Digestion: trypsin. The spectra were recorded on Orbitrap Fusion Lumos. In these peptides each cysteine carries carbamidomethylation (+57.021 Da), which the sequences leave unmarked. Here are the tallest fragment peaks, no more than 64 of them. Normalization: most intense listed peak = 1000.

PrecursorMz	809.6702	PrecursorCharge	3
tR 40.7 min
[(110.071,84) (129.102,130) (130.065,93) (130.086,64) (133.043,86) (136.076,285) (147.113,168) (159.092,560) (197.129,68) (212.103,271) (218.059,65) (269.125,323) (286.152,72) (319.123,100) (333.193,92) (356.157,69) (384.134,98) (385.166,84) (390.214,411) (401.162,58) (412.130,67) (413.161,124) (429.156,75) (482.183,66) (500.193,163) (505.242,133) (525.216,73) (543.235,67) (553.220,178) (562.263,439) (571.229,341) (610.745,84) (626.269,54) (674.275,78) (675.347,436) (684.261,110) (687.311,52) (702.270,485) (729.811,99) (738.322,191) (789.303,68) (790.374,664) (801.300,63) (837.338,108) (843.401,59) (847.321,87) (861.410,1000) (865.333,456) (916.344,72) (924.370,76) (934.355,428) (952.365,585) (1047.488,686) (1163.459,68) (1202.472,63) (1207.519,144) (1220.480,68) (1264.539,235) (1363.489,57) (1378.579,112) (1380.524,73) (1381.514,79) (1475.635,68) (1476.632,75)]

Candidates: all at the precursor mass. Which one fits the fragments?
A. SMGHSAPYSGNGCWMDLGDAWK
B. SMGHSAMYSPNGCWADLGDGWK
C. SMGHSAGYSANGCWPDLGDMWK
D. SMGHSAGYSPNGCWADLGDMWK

(B)
Matched b and y ions: 5 for A, 25 for B, 5 for C and 5 for D.

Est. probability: 0.99
Peak assignments: imm H 110.071 | y1-18 129.102 | y1-17 130.086 | imm C(cam) 133.043 | imm Y 136.076 | y1 147.113 | imm W 159.092 | int PN 212.103 | int GC 218.059 | int PNG 269.125 | y2 333.193 | int SPNG 356.157 | a4 385.166 | y3 390.214 | b4 413.161 | int PNGC 429.156 | b5-18 482.183 | b5 500.193 | y4 505.242 | b10(2+) 525.216 | a6 543.235 | b6-18 553.220 | y5 562.263 | b6 571.229 | b12(2+) 610.745 | a7 674.275 | y6 675.347 | b7-18 684.261 | b7 702.270 | y13-17(2+) 729.811 | y13(2+) 738.322 | y7 790.374 | a8 837.338 | y8-18 843.401 | b8-18 847.321 | y8 861.410 | b8 865.333 | b17-18(2+) 924.370 | b9-18 934.355 | b9 952.365 | y9 1047.488 | b11 1163.459 | b12-18 1202.472 | y10 1207.519 | b12 1220.480 | y11 1264.539 | b13-17 1363.489 | y12 1378.579 | b13 1380.524 | y13 1475.635 | y13 iso1 1476.632